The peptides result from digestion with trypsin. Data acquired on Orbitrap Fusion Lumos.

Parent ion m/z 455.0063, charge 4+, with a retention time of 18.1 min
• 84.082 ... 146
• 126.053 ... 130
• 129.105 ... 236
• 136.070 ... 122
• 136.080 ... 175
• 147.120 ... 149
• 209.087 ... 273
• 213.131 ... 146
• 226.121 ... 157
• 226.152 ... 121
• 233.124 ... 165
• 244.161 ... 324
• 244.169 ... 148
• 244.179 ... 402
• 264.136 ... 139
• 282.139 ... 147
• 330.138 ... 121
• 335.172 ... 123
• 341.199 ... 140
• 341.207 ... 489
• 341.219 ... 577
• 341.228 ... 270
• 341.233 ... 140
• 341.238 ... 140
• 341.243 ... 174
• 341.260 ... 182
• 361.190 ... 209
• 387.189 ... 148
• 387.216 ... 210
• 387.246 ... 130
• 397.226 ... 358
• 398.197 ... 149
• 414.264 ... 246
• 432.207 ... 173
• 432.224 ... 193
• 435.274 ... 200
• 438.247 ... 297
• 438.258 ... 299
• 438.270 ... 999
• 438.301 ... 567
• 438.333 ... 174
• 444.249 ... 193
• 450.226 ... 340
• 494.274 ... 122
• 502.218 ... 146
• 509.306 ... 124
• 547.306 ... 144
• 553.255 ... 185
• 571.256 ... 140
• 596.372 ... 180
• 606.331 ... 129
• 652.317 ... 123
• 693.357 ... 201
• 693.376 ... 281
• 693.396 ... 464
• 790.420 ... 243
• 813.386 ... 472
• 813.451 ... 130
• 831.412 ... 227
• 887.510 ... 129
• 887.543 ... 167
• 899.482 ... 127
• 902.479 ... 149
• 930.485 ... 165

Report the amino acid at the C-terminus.
K, that is, lysine.

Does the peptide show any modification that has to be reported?
The answer is no.

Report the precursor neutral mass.
Multiplying (m/z − 1.00728) by 4 gives a neutral mass of 1815.996 Da.

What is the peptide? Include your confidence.
- NKPGPYSSVPPPSAPPPK	99%

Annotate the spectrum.
84.082 = K-17 immonium, 129.105 = y1-18, 226.121 = b2-17, 226.152 = y2-18, 244.169 = y2, 341.219 = y3, 387.216 = y8-17^2, 397.226 = b4, 438.270 = y4, 444.249 = y9^2, 494.274 = b5, 509.306 = y5, 606.331 = parent^3, 693.396 = y7, 790.420 = y8, 813.386 = b8-18, 831.412 = b8, 887.510 = y9, 902.479 = a9, 930.485 = b9

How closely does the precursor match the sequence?
Theory gives m/z 454.9953; the error is then +24.3 ppm.

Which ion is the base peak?
The peak at m/z 438.270 is y4: the last 4 residues (PPPK), charge 1+.

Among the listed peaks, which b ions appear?
b4, b5, b8 and b9.

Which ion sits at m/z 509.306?
m/z 509.306 is identified as y5, representing the last 5 residues (APPPK), charge 1+.